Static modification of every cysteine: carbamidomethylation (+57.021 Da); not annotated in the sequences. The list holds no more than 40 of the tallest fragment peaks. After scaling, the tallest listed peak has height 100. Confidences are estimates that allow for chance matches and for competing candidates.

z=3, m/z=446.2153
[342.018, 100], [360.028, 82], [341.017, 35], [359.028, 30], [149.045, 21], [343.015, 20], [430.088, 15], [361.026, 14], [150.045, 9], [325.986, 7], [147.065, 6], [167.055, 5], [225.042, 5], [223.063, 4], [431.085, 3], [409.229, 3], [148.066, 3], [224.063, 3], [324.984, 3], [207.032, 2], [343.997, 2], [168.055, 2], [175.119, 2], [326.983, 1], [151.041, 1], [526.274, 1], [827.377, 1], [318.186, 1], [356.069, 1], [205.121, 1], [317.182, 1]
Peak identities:
* 175.119 = y1
* 409.229 = y3
* 205.121 = y3++
* 526.274 = b6
* 827.377 = b9
Proposed peptides:
  GSRPGAEGDTPHR - 0.55

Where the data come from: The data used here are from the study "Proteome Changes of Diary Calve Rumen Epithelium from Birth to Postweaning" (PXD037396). Taxon: Bos taurus. Sample details: strain: Holstein; material: rumen epithelium. The peptides come from proteins digested with trypsin. Precursors were fragmented using HCD; instrument: Q Exactive HF.